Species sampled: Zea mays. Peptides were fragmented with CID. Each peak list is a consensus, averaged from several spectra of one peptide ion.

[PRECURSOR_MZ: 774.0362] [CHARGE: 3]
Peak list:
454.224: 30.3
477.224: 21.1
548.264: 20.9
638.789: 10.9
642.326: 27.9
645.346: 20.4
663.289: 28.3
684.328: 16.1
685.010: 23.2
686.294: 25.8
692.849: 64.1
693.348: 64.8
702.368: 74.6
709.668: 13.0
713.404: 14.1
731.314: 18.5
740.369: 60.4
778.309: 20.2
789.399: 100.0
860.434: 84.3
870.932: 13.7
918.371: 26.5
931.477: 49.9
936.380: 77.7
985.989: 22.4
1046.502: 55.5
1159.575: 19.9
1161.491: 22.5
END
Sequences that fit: {"FTDIADDGTPQLDAASGEELVR": "99%"}
PTMs: none; Formula: C98H154N26O39; Calculated monoisotopic mass: 2319.0866 Da; Stretches of unproven order: F1-I4, G8-T9, P10-Q11, E18-R22
Fragment annotation:
PQLD internal	454.224
b4	477.224
b5	548.264
y5	645.346
b6	663.289
y13-NH3++	684.328
y13++	692.849
y13++ M+1	693.348
y6	702.368
b7	778.309
y7	789.399
y8	860.434
b9-H2O	918.371
y9	931.477
b9	936.380
y10	1046.502
y11	1159.575
b11	1161.491